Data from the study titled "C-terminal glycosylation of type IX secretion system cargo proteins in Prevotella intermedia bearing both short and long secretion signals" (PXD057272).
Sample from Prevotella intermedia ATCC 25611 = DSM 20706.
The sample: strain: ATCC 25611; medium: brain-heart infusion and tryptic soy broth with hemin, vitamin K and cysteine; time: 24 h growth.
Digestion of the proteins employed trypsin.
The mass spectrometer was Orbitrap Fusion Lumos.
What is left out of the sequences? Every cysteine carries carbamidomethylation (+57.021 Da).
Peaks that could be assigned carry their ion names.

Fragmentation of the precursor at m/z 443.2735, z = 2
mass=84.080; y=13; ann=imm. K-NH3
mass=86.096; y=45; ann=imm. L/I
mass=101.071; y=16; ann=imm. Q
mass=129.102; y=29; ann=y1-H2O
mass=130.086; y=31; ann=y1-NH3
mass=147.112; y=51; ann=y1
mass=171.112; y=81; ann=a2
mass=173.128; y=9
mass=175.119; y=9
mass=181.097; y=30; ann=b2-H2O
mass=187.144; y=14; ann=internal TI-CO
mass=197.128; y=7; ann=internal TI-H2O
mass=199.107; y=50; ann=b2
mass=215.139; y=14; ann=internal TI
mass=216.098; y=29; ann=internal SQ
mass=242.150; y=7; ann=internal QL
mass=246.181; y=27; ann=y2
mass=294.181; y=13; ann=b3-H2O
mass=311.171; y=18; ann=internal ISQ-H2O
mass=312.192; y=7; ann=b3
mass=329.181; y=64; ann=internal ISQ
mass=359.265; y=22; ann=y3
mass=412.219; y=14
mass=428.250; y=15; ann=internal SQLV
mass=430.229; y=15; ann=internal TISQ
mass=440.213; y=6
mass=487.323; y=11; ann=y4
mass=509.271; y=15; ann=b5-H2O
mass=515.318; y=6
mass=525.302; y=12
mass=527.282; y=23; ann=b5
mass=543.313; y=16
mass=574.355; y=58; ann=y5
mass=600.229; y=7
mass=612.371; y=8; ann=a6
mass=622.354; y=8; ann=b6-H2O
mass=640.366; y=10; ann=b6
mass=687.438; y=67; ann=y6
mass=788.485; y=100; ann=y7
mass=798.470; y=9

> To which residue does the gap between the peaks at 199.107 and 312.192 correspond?
A gap of 113.085 fits leucine or isoleucine (L/I), residue mass 113.084.

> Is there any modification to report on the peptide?
No.

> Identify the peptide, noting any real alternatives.
PTISQLVK (confidence 99%)

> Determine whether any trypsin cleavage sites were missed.
No site was missed.